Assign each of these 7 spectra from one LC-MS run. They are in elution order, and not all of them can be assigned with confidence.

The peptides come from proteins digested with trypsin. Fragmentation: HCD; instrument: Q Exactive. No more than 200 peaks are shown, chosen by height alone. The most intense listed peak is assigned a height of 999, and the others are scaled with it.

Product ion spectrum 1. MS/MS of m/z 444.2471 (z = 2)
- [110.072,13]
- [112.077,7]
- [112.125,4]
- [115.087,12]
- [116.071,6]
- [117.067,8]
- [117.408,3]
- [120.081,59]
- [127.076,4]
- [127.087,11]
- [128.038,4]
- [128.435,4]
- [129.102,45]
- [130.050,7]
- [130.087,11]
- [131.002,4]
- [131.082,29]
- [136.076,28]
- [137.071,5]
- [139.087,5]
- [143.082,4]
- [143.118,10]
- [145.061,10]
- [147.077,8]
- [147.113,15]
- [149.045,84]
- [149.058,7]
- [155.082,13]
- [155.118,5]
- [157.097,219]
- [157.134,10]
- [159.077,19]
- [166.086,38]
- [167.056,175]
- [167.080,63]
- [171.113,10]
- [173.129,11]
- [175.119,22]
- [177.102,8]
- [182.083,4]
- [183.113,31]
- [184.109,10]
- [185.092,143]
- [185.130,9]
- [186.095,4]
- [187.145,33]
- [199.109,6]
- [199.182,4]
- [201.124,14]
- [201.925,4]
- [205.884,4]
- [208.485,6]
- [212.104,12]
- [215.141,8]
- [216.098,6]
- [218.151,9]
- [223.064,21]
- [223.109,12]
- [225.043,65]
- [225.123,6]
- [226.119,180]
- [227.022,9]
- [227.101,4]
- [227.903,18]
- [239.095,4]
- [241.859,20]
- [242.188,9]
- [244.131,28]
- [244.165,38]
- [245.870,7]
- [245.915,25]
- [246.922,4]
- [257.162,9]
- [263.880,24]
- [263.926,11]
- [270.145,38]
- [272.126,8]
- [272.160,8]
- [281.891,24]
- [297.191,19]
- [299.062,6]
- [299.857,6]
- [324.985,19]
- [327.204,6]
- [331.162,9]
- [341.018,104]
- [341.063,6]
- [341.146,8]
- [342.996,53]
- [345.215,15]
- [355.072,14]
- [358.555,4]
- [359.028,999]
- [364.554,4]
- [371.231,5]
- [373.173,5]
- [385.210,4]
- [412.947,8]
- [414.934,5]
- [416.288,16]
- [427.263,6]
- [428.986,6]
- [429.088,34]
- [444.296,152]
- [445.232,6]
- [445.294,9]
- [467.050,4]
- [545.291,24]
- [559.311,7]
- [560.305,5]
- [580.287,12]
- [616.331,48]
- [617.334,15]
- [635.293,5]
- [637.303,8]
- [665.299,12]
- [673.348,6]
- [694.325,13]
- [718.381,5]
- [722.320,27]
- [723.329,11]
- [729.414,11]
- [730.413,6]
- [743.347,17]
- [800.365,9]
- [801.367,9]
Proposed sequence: SAIAAETPK
Match confidence: 90%
Molecular formula: C38H66N10O14 | Share of listed intensity explained: 8% | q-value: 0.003
Explained peaks:
- y1-H2O, 129.10
- y1-NH3, 130.09
- a2, 131.08
- y1, 147.11
- b2, 159.08
- y2, 244.17
- b3, 272.16
- y3-H2O, 327.20
- y3, 345.22
- y5, 545.29
- y6, 616.33
- y6 13C, 617.33
- y7, 729.41
- y7 13C, 730.41

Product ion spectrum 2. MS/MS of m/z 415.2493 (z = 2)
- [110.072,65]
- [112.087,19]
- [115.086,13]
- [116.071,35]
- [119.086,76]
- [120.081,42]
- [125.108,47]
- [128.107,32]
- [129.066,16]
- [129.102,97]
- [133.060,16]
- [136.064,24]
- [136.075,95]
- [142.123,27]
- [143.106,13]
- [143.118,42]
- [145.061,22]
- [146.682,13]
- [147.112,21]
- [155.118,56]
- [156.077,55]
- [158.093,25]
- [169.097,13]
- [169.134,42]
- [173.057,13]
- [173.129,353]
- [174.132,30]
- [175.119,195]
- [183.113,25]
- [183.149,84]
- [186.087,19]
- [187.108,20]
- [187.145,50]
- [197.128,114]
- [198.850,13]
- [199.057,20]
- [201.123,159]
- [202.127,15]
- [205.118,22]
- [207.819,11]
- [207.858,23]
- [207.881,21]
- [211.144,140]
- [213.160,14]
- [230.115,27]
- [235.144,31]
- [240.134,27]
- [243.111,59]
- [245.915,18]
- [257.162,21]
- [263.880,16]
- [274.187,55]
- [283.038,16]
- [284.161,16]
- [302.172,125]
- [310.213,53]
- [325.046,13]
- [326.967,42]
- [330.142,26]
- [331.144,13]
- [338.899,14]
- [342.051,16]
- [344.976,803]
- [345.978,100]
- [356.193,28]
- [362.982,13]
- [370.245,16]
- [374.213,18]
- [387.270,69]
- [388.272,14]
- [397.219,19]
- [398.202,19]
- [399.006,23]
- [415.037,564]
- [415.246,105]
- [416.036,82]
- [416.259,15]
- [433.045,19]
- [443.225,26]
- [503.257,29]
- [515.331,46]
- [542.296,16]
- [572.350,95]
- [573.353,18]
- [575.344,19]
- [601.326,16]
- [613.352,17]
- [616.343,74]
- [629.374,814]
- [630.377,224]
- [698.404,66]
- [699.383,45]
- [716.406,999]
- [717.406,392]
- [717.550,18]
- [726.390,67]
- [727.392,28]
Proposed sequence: LSGGQLVR
Match confidence: 99%
Molecular formula: C35H64N12O11 | Share of listed intensity explained: 51% | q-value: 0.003
Explained peaks:
- R-NH3 immonium, 112.09
- int(SG), 145.06
- y1-NH3, 158.09
- a2, 173.13
- a2 13C, 174.13
- y1, 175.12
- b2-H2O, 183.11
- int(GQ), 186.09
- b2, 201.12
- b2 13C, 202.13
- int(LV), 213.16
- b3-H2O, 240.13
- int(GGQ), 243.11
- y2-NH3, 257.16
- y2, 274.19
- int(SGGQ), 330.14
- int(SGGQ) 13C, 331.14
- int(GGQL), 356.19
- y3-NH3, 370.25
- y3, 387.27
- y3 13C, 388.27
- precursor^2+, 415.25
- b5, 443.23
- y4, 515.33
- y5, 572.35
- y5 13C, 573.35
- y6, 629.37
- y6 13C, 630.38
- y7-NH3, 699.38
- y7, 716.41
- y7 13C, 717.41

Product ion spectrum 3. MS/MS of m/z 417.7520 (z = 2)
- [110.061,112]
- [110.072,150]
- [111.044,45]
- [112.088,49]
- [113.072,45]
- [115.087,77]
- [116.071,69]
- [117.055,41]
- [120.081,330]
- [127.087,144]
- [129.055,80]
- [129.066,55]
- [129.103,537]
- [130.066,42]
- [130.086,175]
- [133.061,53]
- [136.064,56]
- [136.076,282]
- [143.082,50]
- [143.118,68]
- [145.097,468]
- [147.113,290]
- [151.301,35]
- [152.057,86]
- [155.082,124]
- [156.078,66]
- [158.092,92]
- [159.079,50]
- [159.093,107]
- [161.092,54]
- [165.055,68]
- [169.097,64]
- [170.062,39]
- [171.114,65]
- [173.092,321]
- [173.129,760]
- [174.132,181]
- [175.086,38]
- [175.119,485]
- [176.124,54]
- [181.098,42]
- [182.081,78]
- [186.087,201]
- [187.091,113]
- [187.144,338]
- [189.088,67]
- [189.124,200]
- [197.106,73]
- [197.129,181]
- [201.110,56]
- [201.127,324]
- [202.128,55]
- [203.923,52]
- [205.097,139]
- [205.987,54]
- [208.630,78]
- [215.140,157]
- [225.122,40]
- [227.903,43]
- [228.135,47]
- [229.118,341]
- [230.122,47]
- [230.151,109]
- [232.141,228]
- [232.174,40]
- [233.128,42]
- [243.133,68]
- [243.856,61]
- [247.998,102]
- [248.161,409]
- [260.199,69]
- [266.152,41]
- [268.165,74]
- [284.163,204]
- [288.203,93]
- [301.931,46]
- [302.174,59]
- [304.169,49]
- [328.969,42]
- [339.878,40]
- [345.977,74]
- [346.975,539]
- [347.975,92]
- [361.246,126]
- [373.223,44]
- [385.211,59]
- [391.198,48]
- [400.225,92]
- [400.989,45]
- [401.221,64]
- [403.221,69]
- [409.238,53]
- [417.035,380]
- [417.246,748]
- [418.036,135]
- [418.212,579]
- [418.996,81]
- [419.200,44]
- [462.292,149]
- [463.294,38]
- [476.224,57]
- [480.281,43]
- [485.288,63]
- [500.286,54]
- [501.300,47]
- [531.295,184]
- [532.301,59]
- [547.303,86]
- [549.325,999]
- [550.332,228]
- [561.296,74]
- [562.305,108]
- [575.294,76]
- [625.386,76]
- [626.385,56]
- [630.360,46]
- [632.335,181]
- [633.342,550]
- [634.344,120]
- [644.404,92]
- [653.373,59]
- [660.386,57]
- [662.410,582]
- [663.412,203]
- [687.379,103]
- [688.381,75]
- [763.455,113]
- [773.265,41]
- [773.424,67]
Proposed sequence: ATISTLTK
Match confidence: 99%
Molecular formula: C36H67N9O13 | Share of listed intensity explained: 29% | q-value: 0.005
Explained peaks:
- y1-H2O, 129.10
- y1-NH3, 130.09
- a2, 145.10
- y1, 147.11
- b2-H2O, 155.08
- b2, 173.09
- y2-H2O, 230.15
- y2, 248.16
- b3-H2O, 268.17
- int(TIS), 302.17
- y3, 361.25
- y7-H2O^2+, 373.22
- int(TIST), 403.22
- precursor-NH3^2+, 409.24
- y4, 462.29
- y4 13C, 463.29
- y5, 549.33
- y5 13C, 550.33
- y6-H2O, 644.40
- y6, 662.41
- y6 13C, 663.41
- y7, 763.46

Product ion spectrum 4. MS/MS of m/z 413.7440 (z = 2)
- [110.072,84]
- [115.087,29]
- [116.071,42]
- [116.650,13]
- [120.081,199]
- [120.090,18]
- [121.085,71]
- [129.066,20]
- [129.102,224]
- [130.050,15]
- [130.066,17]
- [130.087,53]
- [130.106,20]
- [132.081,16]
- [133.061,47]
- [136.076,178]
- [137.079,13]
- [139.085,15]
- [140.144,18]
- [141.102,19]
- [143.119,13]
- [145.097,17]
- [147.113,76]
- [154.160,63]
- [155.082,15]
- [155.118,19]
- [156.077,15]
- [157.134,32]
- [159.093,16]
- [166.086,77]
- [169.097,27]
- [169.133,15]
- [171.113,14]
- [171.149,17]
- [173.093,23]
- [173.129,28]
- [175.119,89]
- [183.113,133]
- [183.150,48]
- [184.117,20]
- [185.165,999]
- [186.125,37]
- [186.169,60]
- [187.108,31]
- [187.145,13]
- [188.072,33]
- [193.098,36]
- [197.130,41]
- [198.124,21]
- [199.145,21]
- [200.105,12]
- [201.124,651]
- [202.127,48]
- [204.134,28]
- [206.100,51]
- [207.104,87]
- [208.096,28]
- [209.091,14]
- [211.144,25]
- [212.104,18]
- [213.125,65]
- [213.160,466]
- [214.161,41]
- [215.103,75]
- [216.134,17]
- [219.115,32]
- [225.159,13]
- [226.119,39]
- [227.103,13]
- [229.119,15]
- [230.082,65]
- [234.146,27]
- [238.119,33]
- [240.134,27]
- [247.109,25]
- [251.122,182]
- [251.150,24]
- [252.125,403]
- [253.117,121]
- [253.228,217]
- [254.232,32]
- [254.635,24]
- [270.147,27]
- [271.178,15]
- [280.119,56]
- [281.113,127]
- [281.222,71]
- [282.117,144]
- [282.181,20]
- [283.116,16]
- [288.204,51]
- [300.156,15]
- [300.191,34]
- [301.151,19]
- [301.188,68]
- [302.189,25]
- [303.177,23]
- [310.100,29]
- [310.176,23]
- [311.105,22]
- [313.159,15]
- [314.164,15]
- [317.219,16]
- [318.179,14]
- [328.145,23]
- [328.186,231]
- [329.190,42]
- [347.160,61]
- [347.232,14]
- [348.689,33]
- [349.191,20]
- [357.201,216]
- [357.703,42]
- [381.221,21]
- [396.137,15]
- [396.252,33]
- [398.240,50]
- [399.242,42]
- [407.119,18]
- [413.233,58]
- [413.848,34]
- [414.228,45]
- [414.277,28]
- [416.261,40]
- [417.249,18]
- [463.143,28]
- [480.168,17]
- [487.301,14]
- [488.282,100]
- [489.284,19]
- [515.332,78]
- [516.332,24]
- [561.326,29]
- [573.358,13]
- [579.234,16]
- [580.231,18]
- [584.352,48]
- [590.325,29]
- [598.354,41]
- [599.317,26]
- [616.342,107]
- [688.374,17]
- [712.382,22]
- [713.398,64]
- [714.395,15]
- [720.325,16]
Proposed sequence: LPQAEIR
Match confidence: 75%
Competing matches: LPQAELR (confidence 5%); another sequence or form (confidence 20%)
Explained peaks for the leading candidate:
- y1, 175.12
- a2, 183.15
- b2, 211.14
- y2-NH3, 271.18
- y2, 288.20
- y6-NH3^2+, 348.69
- y6-NH3^2+ 13C, 349.19
- y6^2+, 357.20
- y6^2+ 13C, 357.70
- y3, 417.25
- y4, 488.28
- y4 13C, 489.28
- y5-NH3, 599.32
- y5, 616.34
- y6, 713.40
- y6 13C, 714.40

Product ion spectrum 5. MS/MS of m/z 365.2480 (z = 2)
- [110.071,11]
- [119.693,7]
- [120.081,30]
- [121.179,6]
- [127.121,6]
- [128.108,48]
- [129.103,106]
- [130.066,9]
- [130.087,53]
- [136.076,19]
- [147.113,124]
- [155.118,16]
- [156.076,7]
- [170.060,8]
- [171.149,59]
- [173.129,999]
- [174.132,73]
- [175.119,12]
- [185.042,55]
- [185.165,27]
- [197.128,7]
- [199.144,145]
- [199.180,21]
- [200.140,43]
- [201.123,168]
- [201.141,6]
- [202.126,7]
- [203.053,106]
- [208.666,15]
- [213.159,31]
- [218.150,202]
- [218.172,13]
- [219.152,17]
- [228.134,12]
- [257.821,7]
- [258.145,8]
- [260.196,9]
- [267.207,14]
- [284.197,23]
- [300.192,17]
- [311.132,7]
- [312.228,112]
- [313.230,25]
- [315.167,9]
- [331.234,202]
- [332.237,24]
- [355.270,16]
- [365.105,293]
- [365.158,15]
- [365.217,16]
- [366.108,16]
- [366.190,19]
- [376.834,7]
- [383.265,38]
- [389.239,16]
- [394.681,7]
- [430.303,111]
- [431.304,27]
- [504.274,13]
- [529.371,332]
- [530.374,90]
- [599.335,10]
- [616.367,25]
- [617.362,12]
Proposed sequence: SIVVLAK
Match confidence: 80%
Competing matches: another sequence or form (confidence 20%)
Explained peaks:
- y1-H2O, 129.10
- y1-NH3, 130.09
- y1, 147.11
- int(VV-CO), 171.15
- a2, 173.13
- a2 13C, 174.13
- int(IV-CO), 185.17
- int(VV), 199.14
- y2-H2O, 200.14
- b2, 201.12
- y2-H2O 13C, 201.14
- b2 13C, 202.13
- int(IV), 213.16
- y2, 218.15
- y2 13C, 219.15
- int(VLA), 284.20
- b3, 300.19
- int(IVV), 312.23
- int(IVV) 13C, 313.23
- y3, 331.23
- y3 13C, 332.24
- int(VVLA), 383.27
- y4, 430.30
- y4 13C, 431.30
- y5, 529.37
- y5 13C, 530.37

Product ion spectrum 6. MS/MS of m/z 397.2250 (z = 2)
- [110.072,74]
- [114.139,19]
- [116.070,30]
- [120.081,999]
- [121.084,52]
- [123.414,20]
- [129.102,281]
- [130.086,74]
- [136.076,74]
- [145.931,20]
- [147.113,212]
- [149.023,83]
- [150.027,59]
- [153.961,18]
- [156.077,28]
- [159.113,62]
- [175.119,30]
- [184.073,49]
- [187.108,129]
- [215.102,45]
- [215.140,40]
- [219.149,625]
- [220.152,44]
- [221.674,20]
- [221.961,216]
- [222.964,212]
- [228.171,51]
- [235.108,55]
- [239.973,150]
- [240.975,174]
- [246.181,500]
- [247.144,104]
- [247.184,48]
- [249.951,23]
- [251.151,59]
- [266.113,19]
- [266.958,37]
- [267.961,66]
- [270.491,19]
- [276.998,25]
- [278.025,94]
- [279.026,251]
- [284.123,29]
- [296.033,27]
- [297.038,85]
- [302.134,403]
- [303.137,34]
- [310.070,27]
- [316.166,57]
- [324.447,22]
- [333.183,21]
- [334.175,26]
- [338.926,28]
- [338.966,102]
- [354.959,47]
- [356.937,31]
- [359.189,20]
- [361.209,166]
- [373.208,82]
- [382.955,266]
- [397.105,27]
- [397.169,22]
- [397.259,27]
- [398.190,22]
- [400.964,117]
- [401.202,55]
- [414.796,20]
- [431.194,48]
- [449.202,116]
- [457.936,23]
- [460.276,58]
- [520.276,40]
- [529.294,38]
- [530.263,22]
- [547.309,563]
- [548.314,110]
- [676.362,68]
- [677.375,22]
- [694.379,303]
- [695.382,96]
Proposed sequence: VFSVDVK
Match confidence: 98%
Molecular formula: C37H60N8O11 | Share of listed intensity explained: 64% | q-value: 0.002
Explained peaks:
- F immonium, 120.08
- F immonium 13C, 121.08
- y1-H2O, 129.10
- y1-NH3, 130.09
- y1, 147.11
- int(SV-CO), 159.11
- int(SV), 187.11
- int(VD), 215.10
- a2, 219.15
- a2 13C, 220.15
- y2-H2O, 228.17
- int(FS), 235.11
- y2, 246.18
- b2, 247.14
- y2 13C, 247.18
- int(SVD-H2O), 284.12
- int(SVD), 302.13
- int(SVD) 13C, 303.14
- b3-H2O, 316.17
- b3, 334.18
- y3, 361.21
- int(SVDV), 401.20
- int(FSVD), 449.20
- y4, 460.28
- y5-H2O, 529.29
- b5-H2O, 530.26
- y5, 547.31
- y5 13C, 548.31
- y6-H2O, 676.36
- y6, 694.38
- y6 13C, 695.38

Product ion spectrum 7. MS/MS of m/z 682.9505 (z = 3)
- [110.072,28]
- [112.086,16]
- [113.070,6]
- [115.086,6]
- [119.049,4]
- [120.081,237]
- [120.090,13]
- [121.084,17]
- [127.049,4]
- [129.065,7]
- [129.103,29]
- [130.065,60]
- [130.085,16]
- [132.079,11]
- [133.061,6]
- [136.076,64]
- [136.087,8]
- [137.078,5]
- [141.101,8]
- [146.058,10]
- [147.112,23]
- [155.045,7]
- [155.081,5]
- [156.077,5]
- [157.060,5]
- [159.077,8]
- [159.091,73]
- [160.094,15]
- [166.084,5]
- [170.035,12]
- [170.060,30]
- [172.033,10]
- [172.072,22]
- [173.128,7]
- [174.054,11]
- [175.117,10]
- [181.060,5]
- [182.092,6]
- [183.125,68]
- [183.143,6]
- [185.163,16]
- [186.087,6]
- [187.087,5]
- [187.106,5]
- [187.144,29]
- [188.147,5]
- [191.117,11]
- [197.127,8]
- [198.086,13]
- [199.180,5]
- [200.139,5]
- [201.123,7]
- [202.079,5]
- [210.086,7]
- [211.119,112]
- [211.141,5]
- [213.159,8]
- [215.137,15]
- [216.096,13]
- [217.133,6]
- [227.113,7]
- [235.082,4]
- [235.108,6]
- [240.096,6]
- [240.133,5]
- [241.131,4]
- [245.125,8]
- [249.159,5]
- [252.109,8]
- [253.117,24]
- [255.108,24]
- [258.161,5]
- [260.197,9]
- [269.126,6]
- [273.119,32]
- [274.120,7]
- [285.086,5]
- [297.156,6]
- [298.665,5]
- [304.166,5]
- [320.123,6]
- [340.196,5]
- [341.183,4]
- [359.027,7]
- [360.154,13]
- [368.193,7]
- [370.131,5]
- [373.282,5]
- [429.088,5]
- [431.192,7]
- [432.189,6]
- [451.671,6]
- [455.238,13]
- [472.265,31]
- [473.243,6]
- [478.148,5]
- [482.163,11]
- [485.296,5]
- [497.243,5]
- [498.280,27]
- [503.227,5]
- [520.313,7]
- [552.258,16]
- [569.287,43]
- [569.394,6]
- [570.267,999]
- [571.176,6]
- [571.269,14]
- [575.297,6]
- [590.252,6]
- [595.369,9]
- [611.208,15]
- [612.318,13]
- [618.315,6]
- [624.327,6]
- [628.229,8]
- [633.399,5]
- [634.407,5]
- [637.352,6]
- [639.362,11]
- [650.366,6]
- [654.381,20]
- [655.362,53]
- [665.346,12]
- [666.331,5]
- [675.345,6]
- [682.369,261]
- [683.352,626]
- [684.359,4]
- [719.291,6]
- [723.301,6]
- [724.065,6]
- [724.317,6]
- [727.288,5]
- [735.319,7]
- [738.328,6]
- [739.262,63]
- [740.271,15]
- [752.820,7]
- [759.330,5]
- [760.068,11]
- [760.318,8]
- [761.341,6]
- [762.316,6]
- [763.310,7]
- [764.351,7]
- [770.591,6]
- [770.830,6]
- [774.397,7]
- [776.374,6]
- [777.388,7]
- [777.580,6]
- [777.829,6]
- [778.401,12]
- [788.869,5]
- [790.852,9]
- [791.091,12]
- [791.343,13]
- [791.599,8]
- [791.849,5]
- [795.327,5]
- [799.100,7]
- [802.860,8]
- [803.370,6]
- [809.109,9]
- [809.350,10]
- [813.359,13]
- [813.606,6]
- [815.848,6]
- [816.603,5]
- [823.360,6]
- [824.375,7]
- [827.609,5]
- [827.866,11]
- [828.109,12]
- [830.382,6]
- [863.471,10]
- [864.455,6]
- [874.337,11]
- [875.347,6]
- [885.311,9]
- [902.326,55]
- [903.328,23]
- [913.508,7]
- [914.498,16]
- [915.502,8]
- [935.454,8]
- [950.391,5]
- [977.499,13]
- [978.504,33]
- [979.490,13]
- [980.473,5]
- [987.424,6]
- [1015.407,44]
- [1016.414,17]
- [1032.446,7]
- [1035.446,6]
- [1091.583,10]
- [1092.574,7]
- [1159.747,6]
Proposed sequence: no reliable match